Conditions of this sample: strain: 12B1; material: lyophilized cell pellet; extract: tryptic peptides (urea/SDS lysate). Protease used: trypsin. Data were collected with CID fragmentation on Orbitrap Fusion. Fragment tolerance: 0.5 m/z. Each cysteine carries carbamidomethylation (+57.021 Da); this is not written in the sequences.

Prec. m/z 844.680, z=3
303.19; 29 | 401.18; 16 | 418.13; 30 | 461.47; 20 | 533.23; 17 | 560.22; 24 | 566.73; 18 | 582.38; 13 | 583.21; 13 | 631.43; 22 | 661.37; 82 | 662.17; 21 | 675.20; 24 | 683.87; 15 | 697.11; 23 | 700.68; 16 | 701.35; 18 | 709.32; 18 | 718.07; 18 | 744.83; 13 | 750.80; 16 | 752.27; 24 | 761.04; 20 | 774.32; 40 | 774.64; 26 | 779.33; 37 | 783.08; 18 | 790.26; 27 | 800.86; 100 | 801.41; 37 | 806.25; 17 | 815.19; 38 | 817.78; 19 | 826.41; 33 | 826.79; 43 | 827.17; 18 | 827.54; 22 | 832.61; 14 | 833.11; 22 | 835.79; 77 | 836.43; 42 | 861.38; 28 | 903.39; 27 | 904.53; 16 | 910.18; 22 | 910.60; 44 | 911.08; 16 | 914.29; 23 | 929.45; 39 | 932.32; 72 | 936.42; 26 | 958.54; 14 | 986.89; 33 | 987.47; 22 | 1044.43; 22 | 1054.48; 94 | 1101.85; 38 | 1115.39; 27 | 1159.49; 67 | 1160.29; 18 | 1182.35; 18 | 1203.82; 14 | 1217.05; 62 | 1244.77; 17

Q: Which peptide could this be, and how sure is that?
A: {"VDDDDDDAAPHYATQELQDDQR": "99%"}

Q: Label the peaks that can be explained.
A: y13++ = 800.86 | y5 = 661.37 | b9 = 932.32 | y20++ = 1159.49 | y21++ = 1217.05 | y14++ = 836.43 | y6 = 774.32 | y16++ = 929.45 | y19++ = 1101.85 | b15++ = 815.19 | y17++ = 986.89 | y3 = 418.13 | y2 = 303.19 | b8 = 861.38 | y7 = 903.39 | b20++ = 1115.39 | b7 = 790.26 | b17++ = 936.42 | b5 = 560.22 | y12++ = 752.27 | b6 = 675.20 | b9-H2O = 914.29 | y18++ = 1044.43 | y5 isotope = 662.17 | y9++ = 566.73 | y4 = 533.23 | y3-NH3 = 401.18 | y7 isotope = 904.53 | b13++ = 700.68 | y11++ = 683.87

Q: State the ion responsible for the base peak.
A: Ion y13++ is the peak at m/z 800.86: the last 13 residues (PHYATQELQDDQR), charge 2+.

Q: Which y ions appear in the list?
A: y2, y3, y4, y5, y6, y7, y9, y11, y12, y13, y14, y16, y17, y18, y19, y20 and y21.

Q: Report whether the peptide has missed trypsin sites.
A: Zero.